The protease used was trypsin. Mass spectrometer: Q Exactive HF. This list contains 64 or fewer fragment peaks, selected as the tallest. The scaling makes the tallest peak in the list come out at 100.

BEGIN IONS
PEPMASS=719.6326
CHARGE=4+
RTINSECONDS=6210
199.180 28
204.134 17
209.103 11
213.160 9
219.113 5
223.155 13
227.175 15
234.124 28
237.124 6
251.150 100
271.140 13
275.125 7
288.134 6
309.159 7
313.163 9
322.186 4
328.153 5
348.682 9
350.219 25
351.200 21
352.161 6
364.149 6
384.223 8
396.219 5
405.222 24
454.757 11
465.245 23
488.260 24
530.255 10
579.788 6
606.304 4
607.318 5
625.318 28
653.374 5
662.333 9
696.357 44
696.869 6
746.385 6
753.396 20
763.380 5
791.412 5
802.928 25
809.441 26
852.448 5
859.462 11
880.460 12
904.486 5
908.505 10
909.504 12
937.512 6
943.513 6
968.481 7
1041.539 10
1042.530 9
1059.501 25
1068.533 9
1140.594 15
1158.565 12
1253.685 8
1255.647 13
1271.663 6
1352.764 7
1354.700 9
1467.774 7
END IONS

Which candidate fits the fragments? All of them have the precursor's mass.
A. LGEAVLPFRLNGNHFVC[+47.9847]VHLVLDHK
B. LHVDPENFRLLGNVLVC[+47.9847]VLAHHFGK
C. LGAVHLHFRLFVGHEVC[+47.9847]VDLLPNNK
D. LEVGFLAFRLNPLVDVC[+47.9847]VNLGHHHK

Option B, LHVDPENFRLLGNVLVC[+47.9847]VLAHHFGK.

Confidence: 90%
Peaks accounted for:
* 204.134 = y2
* 351.200 = y3
* 488.260 = y4
* 625.318 = y5
* 313.163 = y5++
* 696.357 = y6
* 348.682 = y6++
* 809.441 = y7
* 405.222 = y7++
* 908.505 = y8
* 454.757 = y8++
* 1059.501 = y9
* 530.255 = y9++
* 1158.565 = y10
* 579.788 = y10++
* 1271.663 = y11
* 251.150 = b2
* 350.219 = b3
* 465.245 = b4
* 753.396 = b13++
* 802.928 = b14++
* 859.462 = b15++
* 223.155 = a2
* 199.180 = internal-LL-CO
* 209.103 = internal-AH
* 213.160 = internal-VL
* 227.175 = internal-LL
* 271.140 = internal-GNV
* 275.125 = internal-HH
* 322.186 = internal-LAH
* 352.161 = internal-HVD
* 384.223 = internal-LGNV
* 909.504 = y8 13C